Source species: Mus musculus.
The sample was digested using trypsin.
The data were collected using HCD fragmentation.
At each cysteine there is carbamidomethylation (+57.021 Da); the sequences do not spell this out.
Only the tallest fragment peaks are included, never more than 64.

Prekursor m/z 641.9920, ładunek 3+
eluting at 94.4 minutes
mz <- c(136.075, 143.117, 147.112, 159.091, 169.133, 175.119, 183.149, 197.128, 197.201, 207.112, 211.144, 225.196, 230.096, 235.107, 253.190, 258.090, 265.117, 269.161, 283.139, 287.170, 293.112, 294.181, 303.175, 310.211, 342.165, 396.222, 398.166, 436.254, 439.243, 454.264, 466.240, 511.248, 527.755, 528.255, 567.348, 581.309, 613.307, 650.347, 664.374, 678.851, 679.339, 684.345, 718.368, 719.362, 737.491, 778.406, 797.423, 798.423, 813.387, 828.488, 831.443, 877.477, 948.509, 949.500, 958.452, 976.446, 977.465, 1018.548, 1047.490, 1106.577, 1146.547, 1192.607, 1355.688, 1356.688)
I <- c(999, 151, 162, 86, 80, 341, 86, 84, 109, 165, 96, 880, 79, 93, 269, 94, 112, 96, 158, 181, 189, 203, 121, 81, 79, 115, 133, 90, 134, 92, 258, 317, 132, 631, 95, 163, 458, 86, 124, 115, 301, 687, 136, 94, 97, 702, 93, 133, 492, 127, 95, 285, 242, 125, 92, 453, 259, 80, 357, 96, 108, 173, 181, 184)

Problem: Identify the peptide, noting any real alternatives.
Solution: DPGQLPAVVAYEAFYQR
Confidence in the match: confident, 99%

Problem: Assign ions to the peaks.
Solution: {"175.119": "y1 +R", "303.175": "y2 +Q", "466.240": "y3 +Y", "613.307": "y4 +F", "684.345": "y5 +A", "813.387": "y6 +E", "976.446": "y7 +Y", "1047.490": "y8 +A", "1146.547": "y9 +V", "398.166": "b4", "511.248": "b5 +L", "679.339": "b7 +PA", "778.406": "b8 +V", "877.477": "b9 +V", "948.509": "b10 +A", "183.149": "internal LP-CO", "207.112": "internal AY-CO", "211.144": "internal LP", "235.107": "internal AY", "265.117": "internal YE-CO", "283.139": "internal PGQ", "293.112": "internal YE", "396.222": "internal PGQL", "136.075": "Y immonium"}

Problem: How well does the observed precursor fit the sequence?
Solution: The expected m/z is 641.9915, making the error +0.8 ppm.

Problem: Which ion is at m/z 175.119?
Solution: The peak at m/z 175.119 is the ion y1, which here means the last residue (R), charge 1+.